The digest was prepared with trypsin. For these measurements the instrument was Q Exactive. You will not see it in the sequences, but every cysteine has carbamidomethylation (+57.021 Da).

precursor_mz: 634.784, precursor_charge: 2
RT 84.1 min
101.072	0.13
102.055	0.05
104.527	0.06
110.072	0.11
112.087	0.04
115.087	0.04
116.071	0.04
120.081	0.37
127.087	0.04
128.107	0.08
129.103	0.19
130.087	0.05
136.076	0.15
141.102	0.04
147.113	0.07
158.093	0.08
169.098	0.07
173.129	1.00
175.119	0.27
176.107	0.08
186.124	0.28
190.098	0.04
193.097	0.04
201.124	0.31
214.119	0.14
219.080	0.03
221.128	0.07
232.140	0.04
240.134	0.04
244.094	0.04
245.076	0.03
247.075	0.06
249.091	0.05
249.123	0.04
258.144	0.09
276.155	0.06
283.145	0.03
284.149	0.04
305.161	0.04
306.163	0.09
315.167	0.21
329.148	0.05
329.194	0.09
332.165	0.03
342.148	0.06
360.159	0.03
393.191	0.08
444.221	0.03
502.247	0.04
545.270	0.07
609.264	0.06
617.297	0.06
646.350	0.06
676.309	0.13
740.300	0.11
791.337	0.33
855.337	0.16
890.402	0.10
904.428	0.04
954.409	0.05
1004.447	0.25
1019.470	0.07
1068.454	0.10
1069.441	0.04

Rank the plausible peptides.
TVNVDMTDAM[+15.9949]R (98%)

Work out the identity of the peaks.
112.087	R-NH3 immonium
158.093	y1-NH3
173.129	a2
175.119	y1
201.124	b2
315.167	b3
329.148	int(NVD)
329.194	y3-CH4SO
393.191	y3
444.221	y4-CH4SO
545.270	y5-CH4SO
609.264	y5
676.309	y6-CH4SO
740.300	y6
791.337	y7-CH4SO
855.337	y7
890.402	y8-CH4SO
954.409	y8
1004.447	y9-CH4SO
1068.454	y9